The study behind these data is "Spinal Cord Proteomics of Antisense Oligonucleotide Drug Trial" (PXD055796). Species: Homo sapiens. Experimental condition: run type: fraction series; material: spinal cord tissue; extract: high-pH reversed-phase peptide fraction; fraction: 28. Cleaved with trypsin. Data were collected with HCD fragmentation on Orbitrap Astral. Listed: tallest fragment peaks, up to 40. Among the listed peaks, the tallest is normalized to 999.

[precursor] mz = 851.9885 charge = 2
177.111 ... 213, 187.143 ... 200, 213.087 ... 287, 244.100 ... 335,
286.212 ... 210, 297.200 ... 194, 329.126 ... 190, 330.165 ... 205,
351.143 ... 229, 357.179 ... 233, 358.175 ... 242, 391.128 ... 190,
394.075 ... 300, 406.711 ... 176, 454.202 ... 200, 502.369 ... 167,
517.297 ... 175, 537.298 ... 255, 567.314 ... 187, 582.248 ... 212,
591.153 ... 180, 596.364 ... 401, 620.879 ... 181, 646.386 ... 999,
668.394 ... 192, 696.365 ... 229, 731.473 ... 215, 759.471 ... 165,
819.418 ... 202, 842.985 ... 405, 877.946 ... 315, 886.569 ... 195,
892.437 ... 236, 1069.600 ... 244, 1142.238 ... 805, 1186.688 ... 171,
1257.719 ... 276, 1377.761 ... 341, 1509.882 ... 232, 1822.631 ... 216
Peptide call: [+304.2071]-MPIIQDALAVLTN (prob. 0.65) or something else (prob. 0.35)
Labelled peaks: 646.39 -> b3+ | 842.99 -> prec-H2O++ | 1257.72 -> b9+ | 357.18 -> int IQD | 330.17 -> y3-NH3+ | 567.31 -> int PIIQD | 517.30 -> y5+ | 1186.69 -> b8+ | 759.47 -> b4+